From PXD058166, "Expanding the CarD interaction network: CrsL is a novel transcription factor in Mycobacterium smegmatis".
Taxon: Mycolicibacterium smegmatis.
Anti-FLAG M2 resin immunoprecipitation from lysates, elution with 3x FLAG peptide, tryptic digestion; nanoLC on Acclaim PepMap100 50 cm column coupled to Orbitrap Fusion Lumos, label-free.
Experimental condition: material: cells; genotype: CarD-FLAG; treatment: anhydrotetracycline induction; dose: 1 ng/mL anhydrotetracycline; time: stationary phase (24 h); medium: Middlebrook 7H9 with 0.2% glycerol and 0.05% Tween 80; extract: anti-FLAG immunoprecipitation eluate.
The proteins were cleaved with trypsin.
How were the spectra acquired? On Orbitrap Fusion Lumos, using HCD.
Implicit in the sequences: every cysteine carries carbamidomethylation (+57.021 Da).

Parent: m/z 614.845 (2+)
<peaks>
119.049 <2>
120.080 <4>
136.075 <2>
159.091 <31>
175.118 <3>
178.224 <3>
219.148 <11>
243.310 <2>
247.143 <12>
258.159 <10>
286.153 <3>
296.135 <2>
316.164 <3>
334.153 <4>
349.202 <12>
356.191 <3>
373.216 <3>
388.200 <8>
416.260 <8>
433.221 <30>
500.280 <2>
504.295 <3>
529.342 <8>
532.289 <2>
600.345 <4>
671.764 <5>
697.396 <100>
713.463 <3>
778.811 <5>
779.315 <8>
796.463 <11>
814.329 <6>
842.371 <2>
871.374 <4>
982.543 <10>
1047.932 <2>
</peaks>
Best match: VFWVPGGLPTR
Assignment confidence: firm
Chemical formula: C60H89N15O13; Share of listed intensity explained: 78%; Bond coverage: 6 of 10; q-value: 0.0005; From protein: Acyltransferase plsB1 (MSMEI_4586, I7FQL6); Residues: 85-95; Taxon: Mycolicibacterium smegmatis; Measured neutral mass: 1227.675 Da
Ions assigned: 697.40: y7, 159.09: Imm-W, 433.22: b3, 349.20: y7^2, 247.14: b2, 796.46: y8, 219.15: a2, 258.16: int WV-28, 982.54: y9, 120.08: Imm-F, 600.35: y6, 334.15: int FW, 175.12: y1, 373.22: y3, 504.30: a4, 356.19: y3-17, 286.15: int WV, 532.29: b4
Apparently also in the isolation window: SAHTDYESHDQAVDALALILQR (4+), giving 296.14: b3, 416.26: y3, 529.34: y4, 713.46: y6